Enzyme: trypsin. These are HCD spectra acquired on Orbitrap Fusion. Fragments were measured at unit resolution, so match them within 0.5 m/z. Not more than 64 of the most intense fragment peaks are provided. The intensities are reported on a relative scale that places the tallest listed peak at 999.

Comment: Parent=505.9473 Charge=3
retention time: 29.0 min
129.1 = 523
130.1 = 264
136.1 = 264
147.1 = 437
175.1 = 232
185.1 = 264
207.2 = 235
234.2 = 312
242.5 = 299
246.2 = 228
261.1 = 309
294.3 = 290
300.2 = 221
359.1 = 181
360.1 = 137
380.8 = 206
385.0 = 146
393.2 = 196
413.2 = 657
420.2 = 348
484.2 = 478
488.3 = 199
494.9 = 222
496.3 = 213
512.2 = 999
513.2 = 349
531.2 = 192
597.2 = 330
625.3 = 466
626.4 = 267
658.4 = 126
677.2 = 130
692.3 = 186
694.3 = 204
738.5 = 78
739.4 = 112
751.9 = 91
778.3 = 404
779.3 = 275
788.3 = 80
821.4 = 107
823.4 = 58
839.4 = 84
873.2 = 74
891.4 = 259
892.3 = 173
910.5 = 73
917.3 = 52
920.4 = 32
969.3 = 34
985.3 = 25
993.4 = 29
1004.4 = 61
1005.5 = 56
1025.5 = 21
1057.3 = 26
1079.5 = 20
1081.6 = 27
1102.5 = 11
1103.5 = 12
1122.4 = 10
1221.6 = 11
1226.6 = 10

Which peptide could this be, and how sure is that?
1) RQQVILTEQWSK - almost certain, 99%

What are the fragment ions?
a1 or y1-H2O at 129.1 | y1 at 147.1 | b3++ at 207.2 | y2 at 234.2 | y6-H2O++ at 380.8 | b3 at 413.2 | y3 at 420.2 | b4 at 512.2 | b4 isotope at 513.2 | y4-NH3 at 531.2 | b5 at 625.3 | b6 at 738.5 | y6 at 778.3 | b7 at 839.4 | y7 at 891.4 | y7 isotope at 892.3 | y8 at 1004.4 | b9-NH3 at 1079.5 | y9 at 1103.5